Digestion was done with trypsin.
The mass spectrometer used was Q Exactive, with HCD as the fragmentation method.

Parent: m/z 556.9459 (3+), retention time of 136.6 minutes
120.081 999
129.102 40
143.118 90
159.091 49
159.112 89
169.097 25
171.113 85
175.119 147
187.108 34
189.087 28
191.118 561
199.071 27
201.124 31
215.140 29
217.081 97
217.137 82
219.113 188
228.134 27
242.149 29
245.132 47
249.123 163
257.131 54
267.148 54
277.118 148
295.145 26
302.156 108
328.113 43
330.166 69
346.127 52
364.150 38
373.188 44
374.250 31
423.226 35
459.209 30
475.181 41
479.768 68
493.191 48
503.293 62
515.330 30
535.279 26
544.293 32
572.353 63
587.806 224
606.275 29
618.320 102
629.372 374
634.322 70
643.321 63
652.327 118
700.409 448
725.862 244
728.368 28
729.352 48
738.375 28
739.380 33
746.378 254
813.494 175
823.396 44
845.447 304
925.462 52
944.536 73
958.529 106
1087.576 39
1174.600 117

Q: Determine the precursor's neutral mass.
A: It is 1667.816 Da, since (m/z − 1.00728) × 3 gives that value.

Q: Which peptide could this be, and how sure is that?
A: AFFESEIVQDEAKR (99%)

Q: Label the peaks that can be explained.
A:
  120.08 F immonium
  175.12 y1
  189.09 int. ES-CO
  191.12 a2
  199.07 int. ES-H2O
  217.08 int. ES
  219.11 b2
  228.13 int. VQ
  249.12 int. FE-CO
  267.15 int. FF-CO
  277.12 int. FE
  295.15 int. FF
  330.17 int. SEI
  364.15 int. FES
  374.25 y3
  423.23 y7++
  459.21 int. ESEI
  479.77 y8++
  493.19 int. FESE
  503.29 y4
  535.28 y9-H2O++
  544.29 y9++
  587.81 y10++
  618.32 y5
  643.32 y11-H2O++
  652.33 y11++
  725.86 y12++
  728.37 y6-H2O
  729.35 y6-NH3
  746.38 y6
  845.45 y7
  958.53 y8
  1087.58 y9
  1174.60 y10

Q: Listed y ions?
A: y1, y3, y4, y5, y6, y7, y8, y9, y10, y11 and y12.